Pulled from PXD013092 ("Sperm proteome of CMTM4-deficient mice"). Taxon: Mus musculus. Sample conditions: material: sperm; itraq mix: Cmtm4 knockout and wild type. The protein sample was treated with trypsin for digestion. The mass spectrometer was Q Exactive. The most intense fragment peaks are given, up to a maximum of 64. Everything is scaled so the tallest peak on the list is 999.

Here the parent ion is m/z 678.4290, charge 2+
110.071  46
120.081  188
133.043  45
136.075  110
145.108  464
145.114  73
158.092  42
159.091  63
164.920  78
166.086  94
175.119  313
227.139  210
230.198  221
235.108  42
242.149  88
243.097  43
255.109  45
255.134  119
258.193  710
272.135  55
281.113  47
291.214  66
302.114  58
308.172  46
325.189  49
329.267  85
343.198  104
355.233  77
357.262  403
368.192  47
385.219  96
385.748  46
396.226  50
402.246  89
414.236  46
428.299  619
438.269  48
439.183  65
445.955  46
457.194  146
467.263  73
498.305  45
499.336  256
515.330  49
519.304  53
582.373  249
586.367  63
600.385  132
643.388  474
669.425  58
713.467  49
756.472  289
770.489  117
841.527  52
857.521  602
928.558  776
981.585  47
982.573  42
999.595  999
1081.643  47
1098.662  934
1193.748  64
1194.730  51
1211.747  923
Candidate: [iTRAQ4plex]-LVAATLGAILNR
Confidence in the match: near certain, 99%
Modifications: an iTRAQ 4-plex tag on the N-terminus; Monoisotopic mass: 1354.8418 Da; Precursor error: +1.2 ppm; Backbone bonds with an ion: 10 of 11; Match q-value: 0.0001; Protein: Hexokinase-1 (Hk1, P17710); Residues: 441-452; Taxon: Mus musculus; Measured neutral mass: 1354.843 Da
Explained peaks: y10 = 999.595; y11 = 1098.662; y9 = 928.558; b1 = 258.193; b3 = 428.299; y8 = 857.521; y6 = 643.388; tag ion = 145.108; b2 = 357.262; y1 = 175.119; y7 = 756.472; b4 = 499.336; b5-18 = 582.373; a1 = 230.198; b5 = 600.385; b7 = 770.489; internal VAAT = 343.198; y3-17 = 385.219; y3 = 402.246; internal VAA = 242.149; a2 = 329.267; internal LGAI = 355.233; y5 = 586.367; precursor-18(2+) = 669.425; y2-17 = 272.135; b8 = 841.527; b6 = 713.467; y4 = 515.330; y11-17 = 1081.643; y10-18 = 981.585; y4-17 = 498.305; y1-17 = 158.092; y10-17 = 982.573